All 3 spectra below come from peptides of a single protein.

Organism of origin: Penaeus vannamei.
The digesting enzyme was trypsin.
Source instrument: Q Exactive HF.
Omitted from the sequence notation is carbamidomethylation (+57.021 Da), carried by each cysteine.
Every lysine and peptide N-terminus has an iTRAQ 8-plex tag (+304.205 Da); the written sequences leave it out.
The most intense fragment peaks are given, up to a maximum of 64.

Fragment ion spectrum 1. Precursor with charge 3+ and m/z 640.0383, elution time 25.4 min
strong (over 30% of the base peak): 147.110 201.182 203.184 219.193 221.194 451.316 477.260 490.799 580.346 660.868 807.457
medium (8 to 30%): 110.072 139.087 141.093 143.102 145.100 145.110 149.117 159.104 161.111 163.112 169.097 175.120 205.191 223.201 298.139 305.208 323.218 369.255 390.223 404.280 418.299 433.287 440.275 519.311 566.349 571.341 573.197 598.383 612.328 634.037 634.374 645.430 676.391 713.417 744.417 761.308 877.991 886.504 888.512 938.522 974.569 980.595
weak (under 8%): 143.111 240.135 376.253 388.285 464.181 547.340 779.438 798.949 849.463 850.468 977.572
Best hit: KQDGPADFK
Reliability: confident
Identified fragments: 369.255 = b(1)++, 433.287 = b(2)++, 451.316 = y(1)+, 490.799 = b(3)++, 519.311 = b(4)++, 598.383 = y(2)+, 634.037 = precursor-H2O+++, 634.374 = precursor-H2O+++ M+1, 660.868 = b(7)++, 713.417 = y(3)+, 938.522 = y(6)+, 980.595 = b(3)+

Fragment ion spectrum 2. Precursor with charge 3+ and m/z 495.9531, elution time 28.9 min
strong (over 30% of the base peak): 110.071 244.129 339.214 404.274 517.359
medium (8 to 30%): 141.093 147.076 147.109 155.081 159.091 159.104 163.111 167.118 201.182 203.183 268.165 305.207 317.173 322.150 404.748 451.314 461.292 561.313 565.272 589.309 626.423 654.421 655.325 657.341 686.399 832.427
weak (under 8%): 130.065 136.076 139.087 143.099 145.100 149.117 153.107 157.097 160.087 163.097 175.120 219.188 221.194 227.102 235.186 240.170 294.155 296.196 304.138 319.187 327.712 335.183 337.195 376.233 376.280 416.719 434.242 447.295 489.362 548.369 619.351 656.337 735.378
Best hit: VIHPGLPSHPQ
Reliability: confident
Identified fragments: 110.071 = imm H, 147.076 = y(1)+, 155.081 = internal PG, 227.102 = y(2)-NH3+, 244.129 = y(2)+, 268.165 = internal PGL, 304.138 = internal PSH-H2O, 322.150 = internal PSH, 327.712 = b(3)++, 376.233 = b(4)++, 376.280 = a(1)+, 404.274 = b(1)+, 404.748 = b(5)++, 416.719 = y(8)++, 461.292 = b(6)++, 489.362 = a(2)+, 517.359 = b(2)+, 565.272 = y(5)+, 589.309 = internal PGLPSH, 626.423 = a(3)+, 654.421 = b(3)+, 735.378 = y(7)+, 832.427 = y(8)+

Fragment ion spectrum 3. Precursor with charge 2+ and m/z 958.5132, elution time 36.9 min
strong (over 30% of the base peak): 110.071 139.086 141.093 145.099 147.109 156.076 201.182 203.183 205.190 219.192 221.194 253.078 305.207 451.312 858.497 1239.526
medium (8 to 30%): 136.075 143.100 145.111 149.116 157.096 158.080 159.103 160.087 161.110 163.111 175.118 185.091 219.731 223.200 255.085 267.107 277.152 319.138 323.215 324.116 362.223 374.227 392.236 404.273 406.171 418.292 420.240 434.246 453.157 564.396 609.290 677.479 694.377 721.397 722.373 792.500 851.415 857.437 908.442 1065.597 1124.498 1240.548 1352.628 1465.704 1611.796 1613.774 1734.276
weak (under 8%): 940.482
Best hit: SCGLEGTDDLIK
Reliability: confident
Identified fragments: 305.207 = tag ion, 392.236 = b(1)+, 451.312 = y(1)+, 564.396 = y(2)+, 609.290 = b(3)+, 677.479 = y(3)+, 694.377 = a(4)+, 722.373 = b(4)+, 792.500 = y(4)+, 851.415 = b(5)+, 908.442 = b(6)+, 1065.597 = y(7)+, 1124.498 = b(8)+, 1239.526 = b(9)+, 1352.628 = b(10)+, 1465.704 = b(11)+

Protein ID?
cystathionine gamma-lyase (C7M84_006448, A0A423TEZ4).

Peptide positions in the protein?
KQDGPADFK (44-52), VIHPGLPSHPQ (285-295), SCGLEGTDDLIK (360-371).

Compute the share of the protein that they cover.
Coverage = 32/381 residues = 8%.